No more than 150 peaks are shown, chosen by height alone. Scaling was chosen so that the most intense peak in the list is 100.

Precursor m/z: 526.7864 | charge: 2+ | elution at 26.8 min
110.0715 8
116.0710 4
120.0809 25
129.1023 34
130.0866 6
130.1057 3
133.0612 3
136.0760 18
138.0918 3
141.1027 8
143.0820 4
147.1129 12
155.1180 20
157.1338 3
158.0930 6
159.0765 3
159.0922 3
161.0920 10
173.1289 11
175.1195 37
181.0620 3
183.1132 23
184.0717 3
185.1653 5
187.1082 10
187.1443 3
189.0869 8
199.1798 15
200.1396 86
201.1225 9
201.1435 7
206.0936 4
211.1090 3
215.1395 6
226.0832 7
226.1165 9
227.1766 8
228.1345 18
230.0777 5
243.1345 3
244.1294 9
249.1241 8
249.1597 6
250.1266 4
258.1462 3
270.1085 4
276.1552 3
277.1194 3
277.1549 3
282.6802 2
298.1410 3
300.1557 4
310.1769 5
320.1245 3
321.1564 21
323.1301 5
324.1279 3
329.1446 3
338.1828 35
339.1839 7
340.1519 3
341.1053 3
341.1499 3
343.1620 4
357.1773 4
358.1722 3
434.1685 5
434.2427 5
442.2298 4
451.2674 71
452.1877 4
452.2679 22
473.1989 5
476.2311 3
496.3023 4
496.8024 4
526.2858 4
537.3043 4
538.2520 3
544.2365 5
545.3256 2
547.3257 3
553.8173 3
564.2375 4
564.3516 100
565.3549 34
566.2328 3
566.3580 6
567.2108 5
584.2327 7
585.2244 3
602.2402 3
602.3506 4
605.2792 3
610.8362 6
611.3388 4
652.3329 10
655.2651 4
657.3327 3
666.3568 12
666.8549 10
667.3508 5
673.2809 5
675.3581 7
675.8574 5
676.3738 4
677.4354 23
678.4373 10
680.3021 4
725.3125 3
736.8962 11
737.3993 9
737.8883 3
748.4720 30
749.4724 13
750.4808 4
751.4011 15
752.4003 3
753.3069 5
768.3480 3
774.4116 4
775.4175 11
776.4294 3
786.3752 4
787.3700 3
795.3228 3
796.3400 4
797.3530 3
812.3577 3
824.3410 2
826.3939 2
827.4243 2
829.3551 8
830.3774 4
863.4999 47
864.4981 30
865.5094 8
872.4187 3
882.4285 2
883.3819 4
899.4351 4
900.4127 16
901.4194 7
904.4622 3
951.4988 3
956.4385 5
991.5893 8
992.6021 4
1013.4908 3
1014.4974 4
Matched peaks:
m/z 129.1023: y_1-H2O
m/z 130.0866: y_1-NH3
m/z 130.1057: y_1-H2O M+1
m/z 136.0760: imm. Y
m/z 147.1129: y_1
m/z 161.0920: a_2
m/z 189.0869: b_2
m/z 310.1769: y_2
m/z 537.3043: y_4
m/z 652.3329: y_5
m/z 751.4011: y_6
m/z 752.4003: y_6 M+1
Leading candidate: TSIVDNLYK - fairly high, 90%
Modifications: none
Chemical formula: C47H77N11O16
Calculated monoisotopic mass: 1051.5550 Da
Precursor error: +3.1 ppm
Share of listed intensity explained: 9%
Observed mass: 1051.558 Da
Order not shown by the fragments: T1-S2, N6-L7
Probably mixed in: NLENDKDAIIIYR, charge 3, m/z 526.28; its peaks: y_1 175.1195, b_2 228.1345, y_2 338.1828, b_3 357.1773, y_3 451.2674, y_4 564.3516, y_5 677.4354, y_6 748.4720, y_7 863.4999, b_8 900.4127, y_8 991.5893, b_9 1013.4908

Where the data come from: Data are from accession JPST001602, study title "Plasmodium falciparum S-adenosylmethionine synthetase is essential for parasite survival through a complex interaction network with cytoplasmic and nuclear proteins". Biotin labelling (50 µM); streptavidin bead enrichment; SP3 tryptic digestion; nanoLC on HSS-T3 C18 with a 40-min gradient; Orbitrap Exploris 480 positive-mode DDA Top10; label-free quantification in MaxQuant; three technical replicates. Experimental condition: organism: Plasmodium falciparum; strain: NF54; extract: streptavidin pull-down of biotinylated proteins; method: nanoLC-MS/MS Orbitrap Exploris 480 DDA positive mode. Proteolysis: trypsin. Fragmentation: HCD.